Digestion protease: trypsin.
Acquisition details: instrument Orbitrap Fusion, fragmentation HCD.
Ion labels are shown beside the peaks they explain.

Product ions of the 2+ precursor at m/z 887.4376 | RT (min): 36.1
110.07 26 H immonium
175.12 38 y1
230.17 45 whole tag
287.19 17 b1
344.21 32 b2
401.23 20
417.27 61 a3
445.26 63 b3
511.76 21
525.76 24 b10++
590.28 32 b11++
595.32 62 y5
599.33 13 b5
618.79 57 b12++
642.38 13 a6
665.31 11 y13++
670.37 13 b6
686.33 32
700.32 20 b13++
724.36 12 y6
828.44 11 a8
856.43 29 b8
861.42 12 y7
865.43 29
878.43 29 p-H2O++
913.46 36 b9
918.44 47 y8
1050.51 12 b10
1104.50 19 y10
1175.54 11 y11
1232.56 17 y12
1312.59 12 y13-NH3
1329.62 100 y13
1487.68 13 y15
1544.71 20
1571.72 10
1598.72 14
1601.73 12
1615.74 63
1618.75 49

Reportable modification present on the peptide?
Yes, it carries a TMT 6/10/11-plex tag on the N-terminus.

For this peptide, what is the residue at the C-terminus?
That is arginine (R).

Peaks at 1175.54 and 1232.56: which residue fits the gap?
The spacing of 57.02 matches glycine (G), whose residue mass is 57.02.

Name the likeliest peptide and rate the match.
(+229.16)-GGTPGAGEGHEGYVTR
Probability: 0.99

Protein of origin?
Spectrin beta chain (beta-Spec, Q00963), residues 2141 to 2156; number of other genes with the same peptide: 1.

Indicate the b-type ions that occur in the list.
b1, b2, b3, b5, b6, b8, b9, b10, b11, b12 and b13.

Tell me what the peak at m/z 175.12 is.
The ion observed at m/z 175.12 is y1. It represents the last residue (R), charge 1+.

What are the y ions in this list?
y1, y5, y6, y7, y8, y10, y11, y12, y13 and y15.